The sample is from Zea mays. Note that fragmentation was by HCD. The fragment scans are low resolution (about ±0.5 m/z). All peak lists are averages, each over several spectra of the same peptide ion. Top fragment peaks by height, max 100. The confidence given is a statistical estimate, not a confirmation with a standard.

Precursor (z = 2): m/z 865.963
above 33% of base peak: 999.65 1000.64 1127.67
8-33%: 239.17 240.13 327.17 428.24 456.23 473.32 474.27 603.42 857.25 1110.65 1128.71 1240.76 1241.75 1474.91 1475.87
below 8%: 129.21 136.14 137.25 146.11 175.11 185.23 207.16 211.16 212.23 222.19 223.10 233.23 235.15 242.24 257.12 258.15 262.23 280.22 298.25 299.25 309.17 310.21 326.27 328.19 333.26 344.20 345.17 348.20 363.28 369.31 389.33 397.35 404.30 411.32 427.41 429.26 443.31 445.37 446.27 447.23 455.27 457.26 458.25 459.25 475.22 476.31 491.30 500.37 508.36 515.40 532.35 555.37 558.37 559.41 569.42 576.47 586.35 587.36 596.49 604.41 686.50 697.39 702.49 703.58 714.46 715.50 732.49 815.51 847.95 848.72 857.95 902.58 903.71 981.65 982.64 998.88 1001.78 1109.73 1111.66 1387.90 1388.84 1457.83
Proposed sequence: QQSFIQPSLVAQAASR, high
Elemental formula: C75H123N23O24; Explained intensity: 74%; From protein: Inositol-tetrakisphosphate 1-kinase 1 (ITPK1, Q84Y01); Protein positions: 30-45; Protein's organism: Zea mays; Order not fixed by the main ion series: none
Fragment assignments:
| m/z | ion |
|---|---|
| 175.11 | y1 +R |
| 262.23 | y2 +S |
| 333.26 | y3 +A |
| 404.30 | y4 +A |
| 532.35 | y5 +Q |
| 603.42 | y6 +A |
| 702.49 | y7 +V |
| 815.51 | y8 +L |
| 902.58 | y9 +S |
| 999.65 | y10 +P |
| 1127.67 | y11 +Q |
| 1240.76 | y12 +I |
| 1387.90 | y13 +F |
| 1474.91 | y14 +S |
| 257.12 | b2 +QQ |
| 344.20 | b3 +S |
| 491.30 | b4 +F |
| 604.41 | b5 +I |
| 1128.71 | b10 |
| 981.65 | y10-H2O |
| 982.64 | y10-NH3 |
| 1109.73 | y11-H2O |
| 239.17 | b2-H2O |
| 240.13 | b2-NH3 |
| 326.27 | b3-H2O |
| 327.17 | b3-NH3 |
| 473.32 | b4-H2O |
| 474.27 | b4-NH3 |
| 587.36 | b5-NH3 |
| 714.46 | b6-H2O |
| 1110.65 | b10-H2O or y11-NH3 |
| 857.25 | precursor-H2O²⁺ |
| 475.22 | b4-NH3 13C |
| 703.58 | y7 13C |
| 903.71 | y9 13C |
| 1000.64 | y10 13C |
| 1241.75 | y12 13C |
| 1388.84 | y13 13C |
| 1475.87 | y14 13C |